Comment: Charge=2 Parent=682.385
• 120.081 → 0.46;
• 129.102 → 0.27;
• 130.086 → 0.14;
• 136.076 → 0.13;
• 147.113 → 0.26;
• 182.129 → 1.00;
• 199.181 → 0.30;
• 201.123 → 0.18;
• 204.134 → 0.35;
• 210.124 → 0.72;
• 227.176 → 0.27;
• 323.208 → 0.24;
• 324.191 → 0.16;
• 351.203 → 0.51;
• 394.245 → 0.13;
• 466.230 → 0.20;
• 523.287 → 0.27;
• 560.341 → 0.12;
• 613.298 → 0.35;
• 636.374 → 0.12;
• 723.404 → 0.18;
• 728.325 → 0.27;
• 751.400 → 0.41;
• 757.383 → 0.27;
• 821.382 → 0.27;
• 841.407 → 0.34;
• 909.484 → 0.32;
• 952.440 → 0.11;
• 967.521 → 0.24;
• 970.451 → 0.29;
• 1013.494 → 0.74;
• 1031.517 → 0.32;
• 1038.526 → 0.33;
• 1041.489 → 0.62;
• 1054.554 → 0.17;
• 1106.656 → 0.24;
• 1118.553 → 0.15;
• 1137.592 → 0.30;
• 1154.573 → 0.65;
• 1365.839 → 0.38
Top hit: LLVEWYSGIGVK
Conf.: 99%
Chemical formula: C66H102N14O17; Backbone bonds with an ion: 6 of 11; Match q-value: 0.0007; Precursor neutral mass: 1362.755 Da; Order taken from the database: S7-V11
Fragment annotation:
• 120.081 → 0.46 none;
• 129.102 → 0.27 y1-H2O;
• 130.086 → 0.14 y1-NH3;
• 136.076 → 0.13 imm(Y);
• 147.113 → 0.26 y1;
• 182.129 → 1.00 none;
• 199.181 → 0.30 a2;
• 201.123 → 0.18 none;
• 204.134 → 0.35 none;
• 210.124 → 0.72 none;
• 227.176 → 0.27 b2;
• 323.208 → 0.24 none;
• 324.191 → 0.16 none;
• 351.203 → 0.51 none;
• 394.245 → 0.13 none;
• 466.230 → 0.20 none;
• 523.287 → 0.27 none;
• 560.341 → 0.12 y6;
• 613.298 → 0.35 none;
• 636.374 → 0.12 none;
• 723.404 → 0.18 y7;
• 728.325 → 0.27 none;
• 751.400 → 0.41 none;
• 757.383 → 0.27 none;
• 821.382 → 0.27 none;
• 841.407 → 0.34 none;
• 909.484 → 0.32 y8;
• 952.440 → 0.11 none;
• 967.521 → 0.24 none;
• 970.451 → 0.29 none;
• 1013.494 → 0.74 none;
• 1031.517 → 0.32 none;
• 1038.526 → 0.33 y9;
• 1041.489 → 0.62 none;
• 1054.554 → 0.17 none;
• 1106.656 → 0.24 none;
• 1118.553 → 0.15 none;
• 1137.592 → 0.30 y10;
• 1154.573 → 0.65 none;
• 1365.839 → 0.38 none

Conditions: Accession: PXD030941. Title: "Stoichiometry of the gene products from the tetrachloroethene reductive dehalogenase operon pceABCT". For digestion, trypsin was used. The data come from Orbitrap Exploris 480.